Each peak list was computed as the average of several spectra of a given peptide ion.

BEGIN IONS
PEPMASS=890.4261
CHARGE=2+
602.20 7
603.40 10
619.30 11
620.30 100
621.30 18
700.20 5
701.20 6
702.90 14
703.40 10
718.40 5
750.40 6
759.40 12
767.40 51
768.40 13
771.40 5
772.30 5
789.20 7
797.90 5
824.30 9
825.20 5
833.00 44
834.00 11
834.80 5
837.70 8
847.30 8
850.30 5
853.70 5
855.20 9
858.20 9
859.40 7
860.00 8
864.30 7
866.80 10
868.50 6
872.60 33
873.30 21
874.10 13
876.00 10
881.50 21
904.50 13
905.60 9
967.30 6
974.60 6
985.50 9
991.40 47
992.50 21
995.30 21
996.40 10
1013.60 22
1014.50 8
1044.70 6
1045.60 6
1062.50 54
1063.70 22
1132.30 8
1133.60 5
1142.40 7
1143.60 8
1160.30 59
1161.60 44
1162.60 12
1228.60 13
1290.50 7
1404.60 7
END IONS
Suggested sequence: DFINEVASHFPSFNR
Certainty: 99%
Close rivals: none close
Formula: C81H114N22O24
Theoretical neutral mass: 1778.8376 Da
Bond coverage: 9 of 14
From protein: Probable mannose-1-phosphate guanyltransferase (SPBC13G1.02, O60064)
Stretches of unproven order: N4-E5, P11-R15
Explained peaks: 602.20 is b5-NH3, 603.40 is y5-NH3, 619.30 is b5, 620.30 is y5, 621.30 is y5 13C, 701.20 is b6-NH3, 702.90 is y12++, 718.40 is b6, 759.40 is y13++, 767.40 is y6, 768.40 is y6 13C, 771.40 is b7-H2O, 772.30 is b7-NH3, 833.00 is y14++, 881.50 is prec-H2O++, 904.50 is y7, 905.60 is y7 13C, 985.50 is a9, 991.40 is y8, 992.50 is y8 13C, 1013.60 is b9, 1014.50 is b9 13C, 1062.50 is y9, 1063.70 is y9 13C, 1161.60 is y10, 1162.60 is y10 13C, 1404.60 is y12

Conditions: The biological material was derived from Schizosaccharomyces pombe. Fragmentation type: CID. Expect fragment mass errors of up to 0.5 m/z.